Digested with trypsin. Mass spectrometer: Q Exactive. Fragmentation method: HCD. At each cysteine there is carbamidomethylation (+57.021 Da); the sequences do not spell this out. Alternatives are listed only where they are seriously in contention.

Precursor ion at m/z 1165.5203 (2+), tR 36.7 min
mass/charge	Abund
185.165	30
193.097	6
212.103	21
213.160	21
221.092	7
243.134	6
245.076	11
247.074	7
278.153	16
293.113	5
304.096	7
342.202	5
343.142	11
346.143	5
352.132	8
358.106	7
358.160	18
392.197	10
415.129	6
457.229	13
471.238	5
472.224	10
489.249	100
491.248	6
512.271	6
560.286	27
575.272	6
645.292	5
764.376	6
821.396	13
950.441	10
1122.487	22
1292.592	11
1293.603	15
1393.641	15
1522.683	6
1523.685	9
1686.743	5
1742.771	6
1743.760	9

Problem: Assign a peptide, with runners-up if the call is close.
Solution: {"VLEDMGYETGLGDEGGFAPNMK": "99%"}

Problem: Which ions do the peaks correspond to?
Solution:
278.153	y2 +MK
392.197	y3 +N
489.249	y4 +P
560.286	y5 +A
764.376	y7 +GF
821.396	y8 +G
950.441	y9 +E
1122.487	y11 +GD
1292.592	y13 +GL
1393.641	y14 +T
1522.683	y15 +E
1742.771	y17 +GY
213.160	b2 +VL
342.202	b3 +E
457.229	b4 +D
645.292	b6 +MG
471.238	y4-H2O
472.224	y4-NH3
185.165	a2
193.097	internal GY-CO
212.103	internal PN
221.092	internal GY
243.134	internal LE
245.076	internal ED
247.074	internal DM
293.113	internal YE
304.096	internal DMG
343.142	internal PNM
352.132	internal MGY
358.160	internal LED
1293.603	y13 isotope
1523.685	y15 isotope
1743.760	y17 isotope